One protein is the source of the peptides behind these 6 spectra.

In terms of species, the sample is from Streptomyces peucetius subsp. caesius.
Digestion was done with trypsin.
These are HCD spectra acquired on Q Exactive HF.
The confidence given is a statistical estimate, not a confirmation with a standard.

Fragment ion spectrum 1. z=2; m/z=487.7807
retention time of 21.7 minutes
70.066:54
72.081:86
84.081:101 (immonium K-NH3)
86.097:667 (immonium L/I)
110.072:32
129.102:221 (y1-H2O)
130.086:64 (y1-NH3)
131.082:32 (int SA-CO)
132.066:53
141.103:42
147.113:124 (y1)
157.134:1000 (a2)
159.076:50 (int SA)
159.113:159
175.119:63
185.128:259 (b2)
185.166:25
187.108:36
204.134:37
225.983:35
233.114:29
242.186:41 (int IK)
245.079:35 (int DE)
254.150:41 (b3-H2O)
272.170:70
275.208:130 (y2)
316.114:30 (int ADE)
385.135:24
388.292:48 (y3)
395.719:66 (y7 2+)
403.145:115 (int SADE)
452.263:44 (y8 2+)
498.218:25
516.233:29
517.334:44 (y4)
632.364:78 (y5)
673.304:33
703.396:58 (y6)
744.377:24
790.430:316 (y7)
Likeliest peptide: ALSADEIKK
How sure: firm

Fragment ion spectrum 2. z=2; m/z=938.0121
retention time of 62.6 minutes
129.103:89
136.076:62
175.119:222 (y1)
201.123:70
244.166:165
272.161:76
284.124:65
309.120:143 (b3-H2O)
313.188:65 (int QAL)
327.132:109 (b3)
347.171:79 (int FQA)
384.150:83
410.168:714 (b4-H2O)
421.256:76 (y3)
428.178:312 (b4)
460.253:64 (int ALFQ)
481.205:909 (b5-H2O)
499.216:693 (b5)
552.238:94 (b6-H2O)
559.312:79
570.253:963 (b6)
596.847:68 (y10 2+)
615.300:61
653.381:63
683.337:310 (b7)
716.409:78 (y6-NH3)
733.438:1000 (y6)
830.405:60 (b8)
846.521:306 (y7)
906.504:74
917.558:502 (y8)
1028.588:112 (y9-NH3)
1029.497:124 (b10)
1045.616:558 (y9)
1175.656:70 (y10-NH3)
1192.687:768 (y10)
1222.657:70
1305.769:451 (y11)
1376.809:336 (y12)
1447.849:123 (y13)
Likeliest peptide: (pyro)-QSQTAALFQALPSKFVR
How sure: firm

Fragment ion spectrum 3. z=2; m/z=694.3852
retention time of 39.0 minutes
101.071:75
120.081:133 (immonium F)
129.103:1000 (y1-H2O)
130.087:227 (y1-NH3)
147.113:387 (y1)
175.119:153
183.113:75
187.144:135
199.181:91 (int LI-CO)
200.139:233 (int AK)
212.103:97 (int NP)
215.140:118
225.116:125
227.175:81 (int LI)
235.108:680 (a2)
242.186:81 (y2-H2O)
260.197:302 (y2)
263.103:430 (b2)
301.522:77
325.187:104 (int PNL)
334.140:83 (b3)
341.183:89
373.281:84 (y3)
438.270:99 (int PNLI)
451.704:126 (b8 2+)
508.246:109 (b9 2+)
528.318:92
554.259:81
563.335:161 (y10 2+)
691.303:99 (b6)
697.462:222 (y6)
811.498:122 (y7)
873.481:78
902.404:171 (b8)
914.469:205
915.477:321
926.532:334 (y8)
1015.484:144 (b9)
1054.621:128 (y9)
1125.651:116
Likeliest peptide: DFAKDNPNLIIK
How sure: firm

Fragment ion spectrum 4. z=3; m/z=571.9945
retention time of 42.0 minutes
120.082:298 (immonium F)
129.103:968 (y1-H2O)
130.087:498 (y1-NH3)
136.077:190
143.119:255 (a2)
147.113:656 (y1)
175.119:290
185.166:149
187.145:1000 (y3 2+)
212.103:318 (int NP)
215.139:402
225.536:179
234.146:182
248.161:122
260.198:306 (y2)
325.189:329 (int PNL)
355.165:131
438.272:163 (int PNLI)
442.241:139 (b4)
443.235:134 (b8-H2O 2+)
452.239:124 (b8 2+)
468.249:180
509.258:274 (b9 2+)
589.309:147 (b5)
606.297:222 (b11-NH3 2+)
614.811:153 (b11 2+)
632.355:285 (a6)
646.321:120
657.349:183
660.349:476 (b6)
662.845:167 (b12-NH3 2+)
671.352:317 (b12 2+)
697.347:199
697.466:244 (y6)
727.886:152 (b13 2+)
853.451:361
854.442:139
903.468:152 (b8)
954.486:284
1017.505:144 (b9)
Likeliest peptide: GLRDFAKDNPNLIIK
How sure: firm

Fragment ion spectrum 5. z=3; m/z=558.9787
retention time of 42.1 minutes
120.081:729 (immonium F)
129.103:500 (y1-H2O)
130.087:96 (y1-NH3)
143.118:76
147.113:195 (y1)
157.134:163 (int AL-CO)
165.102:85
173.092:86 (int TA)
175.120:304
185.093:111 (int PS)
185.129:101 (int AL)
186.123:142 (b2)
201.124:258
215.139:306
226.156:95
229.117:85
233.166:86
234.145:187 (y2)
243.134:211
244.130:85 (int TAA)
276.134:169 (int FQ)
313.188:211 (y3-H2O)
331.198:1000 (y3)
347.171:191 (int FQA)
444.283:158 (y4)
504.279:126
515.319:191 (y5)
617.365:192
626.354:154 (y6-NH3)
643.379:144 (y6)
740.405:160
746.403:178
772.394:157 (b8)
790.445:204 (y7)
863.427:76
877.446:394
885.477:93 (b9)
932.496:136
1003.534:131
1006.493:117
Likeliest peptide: GKQSQTAALFQALPSK
How sure: firm

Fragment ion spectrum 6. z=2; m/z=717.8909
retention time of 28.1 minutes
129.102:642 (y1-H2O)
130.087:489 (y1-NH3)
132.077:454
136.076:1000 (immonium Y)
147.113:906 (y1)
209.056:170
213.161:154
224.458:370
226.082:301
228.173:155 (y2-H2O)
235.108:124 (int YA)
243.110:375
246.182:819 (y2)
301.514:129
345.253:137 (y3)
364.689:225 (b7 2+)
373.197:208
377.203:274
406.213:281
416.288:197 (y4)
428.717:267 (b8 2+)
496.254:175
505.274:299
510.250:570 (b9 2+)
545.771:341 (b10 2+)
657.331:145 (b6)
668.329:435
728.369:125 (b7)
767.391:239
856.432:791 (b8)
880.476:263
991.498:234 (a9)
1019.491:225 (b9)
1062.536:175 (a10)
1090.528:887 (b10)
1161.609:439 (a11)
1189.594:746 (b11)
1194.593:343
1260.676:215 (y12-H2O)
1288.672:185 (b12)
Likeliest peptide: RSLGENAQYAVVK
How sure: firm
Likely interfering peptide: NQGEQLVYQTEK, 2+, precursor 718.86. Ions: b2 243.110, y3 377.203, y5 668.329, y6 767.391, y7 880.476

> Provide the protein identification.
Large ribosomal subunit protein uL10 (rplJ, A0ABY6I9W9).

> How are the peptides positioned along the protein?
RSLGENAQYAVVK (41-53), GLRDFAKDNPNLIIK (92-106), DFAKDNPNLIIK (95-106), ALSADEIKK (114-122), GKQSQTAALFQALPSK (142-157), QSQTAALFQALPSKFVR (144-160).

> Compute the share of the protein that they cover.
56 of its 176 residues (32%).